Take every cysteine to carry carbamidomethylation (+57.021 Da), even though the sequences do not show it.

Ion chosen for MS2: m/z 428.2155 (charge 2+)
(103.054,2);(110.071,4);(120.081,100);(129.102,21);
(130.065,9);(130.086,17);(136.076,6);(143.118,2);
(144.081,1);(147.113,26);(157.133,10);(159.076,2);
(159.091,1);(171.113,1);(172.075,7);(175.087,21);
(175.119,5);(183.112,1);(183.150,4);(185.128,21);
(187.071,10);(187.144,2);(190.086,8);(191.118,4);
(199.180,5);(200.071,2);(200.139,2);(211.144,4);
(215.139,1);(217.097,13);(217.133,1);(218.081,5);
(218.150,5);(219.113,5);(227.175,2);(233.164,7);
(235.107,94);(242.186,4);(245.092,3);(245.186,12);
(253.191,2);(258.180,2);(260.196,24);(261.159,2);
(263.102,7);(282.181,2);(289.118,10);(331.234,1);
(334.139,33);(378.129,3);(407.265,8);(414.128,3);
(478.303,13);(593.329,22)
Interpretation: DFDAFIK
Estimated probability: 99%
Chemical formula: C41H58N8O12
Calculated monoisotopic mass: 854.4174 Da
Error: -1.1 ppm
Source protein: Matrix AAA protease MAP-1 (map-1, Q7RVQ0)
Taxon: Neurospora crassa
Stretches of unproven order: D1-F2
Identified fragments: {"F immonium": 120.08, "y1-H2O+": 129.10, "y1-NH3+": 130.09, "y1+": 147.11, "int DA-CO": 159.08, "int DA": 187.07, "int AF-CO": 191.12, "int AF": 219.11, "int FI-CO": 233.16, "a2+": 235.11, "y2-H2O+": 242.19, "b2-H2O+": 245.09, "y2+": 260.20, "int FI": 261.16, "b2+": 263.10, "int FDA": 334.14, "b3+": 378.13, "y3+": 407.27, "y4+": 478.30, "y5+": 593.33}

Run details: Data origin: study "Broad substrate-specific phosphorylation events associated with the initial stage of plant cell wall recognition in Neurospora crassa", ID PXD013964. Sample: Neurospora crassa. Conditions of this sample: strain: FGSC 2489; genotype: wild type; medium: Vogel's salts, pre-grown on 2% sucrose; treatment: glucomannodextrins; dose: 2 mM; time: 2 minute. Proteolytic enzyme: trypsin. What were the spectra measured on? Q Exactive.